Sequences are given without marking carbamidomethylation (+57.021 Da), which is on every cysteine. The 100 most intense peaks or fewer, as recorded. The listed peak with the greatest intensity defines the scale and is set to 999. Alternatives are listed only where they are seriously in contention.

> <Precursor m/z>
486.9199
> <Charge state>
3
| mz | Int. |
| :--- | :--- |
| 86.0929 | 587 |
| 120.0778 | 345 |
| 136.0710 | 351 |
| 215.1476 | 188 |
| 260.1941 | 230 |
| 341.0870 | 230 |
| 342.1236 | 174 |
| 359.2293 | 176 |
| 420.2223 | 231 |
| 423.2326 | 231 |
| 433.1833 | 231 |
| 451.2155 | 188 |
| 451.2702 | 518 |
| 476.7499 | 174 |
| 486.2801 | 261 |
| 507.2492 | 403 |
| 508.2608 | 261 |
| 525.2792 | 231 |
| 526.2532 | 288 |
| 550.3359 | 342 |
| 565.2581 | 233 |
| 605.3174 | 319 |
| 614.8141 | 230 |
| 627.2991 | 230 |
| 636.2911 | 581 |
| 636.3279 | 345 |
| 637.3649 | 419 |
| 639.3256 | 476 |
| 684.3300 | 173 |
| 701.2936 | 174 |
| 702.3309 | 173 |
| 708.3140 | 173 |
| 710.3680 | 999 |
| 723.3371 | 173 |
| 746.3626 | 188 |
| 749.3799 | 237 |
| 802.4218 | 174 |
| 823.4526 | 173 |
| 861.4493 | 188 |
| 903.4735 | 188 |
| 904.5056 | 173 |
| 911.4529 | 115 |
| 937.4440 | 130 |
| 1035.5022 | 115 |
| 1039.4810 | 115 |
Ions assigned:
710.3680  b7
86.0929  imm(L/I)
636.2911  y5
639.3256  b6
507.2492  y4
526.2532  b5
749.3799  y6
420.2223  y3
260.1941  y2
342.1236  b3
802.4218  y7-H2O
823.4526  b8
Matches:
1. DPELALAIESCLK, near certain, 99%
Calculated monoisotopic mass: 1457.7436 Da; Cleavages seen: 8 of 12; Protein match: Structural maintenance of chromosomes protein 6 (SMC6, Q96SB8); Protein positions: 516-528; Organism: Homo sapiens

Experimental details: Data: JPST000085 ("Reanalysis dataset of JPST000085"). Organism(s): Homo sapiens. iPSC (585A1) protein digest analysed without prefractionation on a 2-m monolithic silica C18 capillary column, TripleTOF 5600; searched with ProteinPilot, X!Tandem and Comet against UniProt/Swiss-Prot human, 1% FDR. Sample conditions: strain: 585A1 induced pluripotent stem cell line; material: cells. Protein cleavage by trypsin. Which instrument? TripleTOF 5600.